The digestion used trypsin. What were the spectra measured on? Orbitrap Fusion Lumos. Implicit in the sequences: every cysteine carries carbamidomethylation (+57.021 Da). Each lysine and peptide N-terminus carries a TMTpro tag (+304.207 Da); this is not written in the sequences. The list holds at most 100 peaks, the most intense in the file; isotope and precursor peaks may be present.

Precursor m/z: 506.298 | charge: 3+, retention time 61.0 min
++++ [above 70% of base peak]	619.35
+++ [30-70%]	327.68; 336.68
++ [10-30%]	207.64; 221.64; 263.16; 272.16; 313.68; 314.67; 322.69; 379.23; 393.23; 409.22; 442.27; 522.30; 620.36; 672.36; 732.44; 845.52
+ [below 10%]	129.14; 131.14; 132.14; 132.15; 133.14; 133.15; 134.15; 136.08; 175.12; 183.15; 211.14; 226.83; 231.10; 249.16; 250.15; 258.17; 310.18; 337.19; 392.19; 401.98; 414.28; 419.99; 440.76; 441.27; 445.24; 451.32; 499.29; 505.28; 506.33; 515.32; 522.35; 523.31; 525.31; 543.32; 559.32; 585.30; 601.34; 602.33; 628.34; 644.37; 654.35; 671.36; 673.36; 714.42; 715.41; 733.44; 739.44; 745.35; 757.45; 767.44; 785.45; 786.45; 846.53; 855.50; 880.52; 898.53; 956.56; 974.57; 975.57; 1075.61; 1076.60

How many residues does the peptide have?
It contains 10 residues.

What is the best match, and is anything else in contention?
- HTEILPLYAR, 0.99

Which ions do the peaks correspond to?
y5 619.35, b3(2+) 336.68, b3-18(2+) 327.68, b3 672.36, b2-18(2+) 263.16, b1 442.27, b2(2+) 272.16, y6 732.44, y4 522.30, y7 845.52, b1(2+) 221.64, y5 iso1 620.36, y3 409.22, b4(2+) 393.23, y5(2+) 310.18, y5-17 602.33, y1 175.12, b3(2+) iso1 337.19, int. LP 211.14, b4 785.45, a1 414.28, y3-17 392.19, b2 543.32, int. LP-28 183.15, y8 974.57, int. TE 231.10, tag reporter 131.14, b3-18 654.35, tag reporter 132.14, tag reporter 132.15, y6 iso1 733.44, tag reporter 133.14, tag reporter 134.15, a3 644.37, y9 1075.61, tag reporter 133.15, a4 757.45, int. PLYA 445.24, b2-18 525.31, b3 iso1 673.36, y7 iso1 846.53, tag reporter 129.14, immonium Y 136.08, y4 iso1 523.31, b5 898.53, y6-17 715.41, y8 iso1 975.57, b5-18(2+) 440.76, b4-18 767.44, b4 iso1 786.45, a2 515.32, y8-18 956.56, b5-18 880.52